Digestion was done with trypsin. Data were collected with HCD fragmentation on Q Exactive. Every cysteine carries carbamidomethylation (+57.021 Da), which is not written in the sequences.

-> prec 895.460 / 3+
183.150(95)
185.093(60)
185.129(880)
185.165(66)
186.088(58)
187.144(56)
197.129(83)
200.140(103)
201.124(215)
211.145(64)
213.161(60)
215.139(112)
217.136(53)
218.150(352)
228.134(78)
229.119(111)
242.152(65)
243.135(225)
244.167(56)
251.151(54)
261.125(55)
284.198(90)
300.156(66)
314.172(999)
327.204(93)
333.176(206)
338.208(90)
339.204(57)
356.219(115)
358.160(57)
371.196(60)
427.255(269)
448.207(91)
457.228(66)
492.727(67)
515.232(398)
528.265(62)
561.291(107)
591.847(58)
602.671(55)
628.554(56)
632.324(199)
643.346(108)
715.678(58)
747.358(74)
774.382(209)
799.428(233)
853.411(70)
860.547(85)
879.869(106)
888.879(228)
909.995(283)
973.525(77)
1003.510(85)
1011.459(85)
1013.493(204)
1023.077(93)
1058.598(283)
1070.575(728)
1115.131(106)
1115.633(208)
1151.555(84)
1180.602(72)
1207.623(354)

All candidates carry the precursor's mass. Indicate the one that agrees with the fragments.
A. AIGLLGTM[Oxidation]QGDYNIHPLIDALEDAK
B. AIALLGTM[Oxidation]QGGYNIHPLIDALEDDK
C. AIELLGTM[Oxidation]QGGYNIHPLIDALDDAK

C fits best. b and y ions matched: 4 for A, 1 for B and 13 for C.

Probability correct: 99%
Fragment matches: {"y2": 218.150, "y3": 333.176, "y4": 448.207, "y5": 561.291, "y6": 632.324, "y7": 747.358, "y9": 973.525, "y10": 1070.575, "y11": 1207.623, "y14^2+": 799.428, "b2": 185.129, "b3": 314.172, "b4": 427.255, "y2-18": 200.140, "y2-17": 201.124, "b10-17": 1013.493, "internal PL-28": 183.150, "internal QG": 186.088, "internal PL": 211.145, "internal IE-28": 215.139, "internal NI": 228.134, "internal ID": 229.119, "internal IE": 243.135, "internal IH": 251.151, "internal LLG": 284.198, "internal IDA": 300.156, "internal IEL-18": 338.208, "internal IEL": 356.219}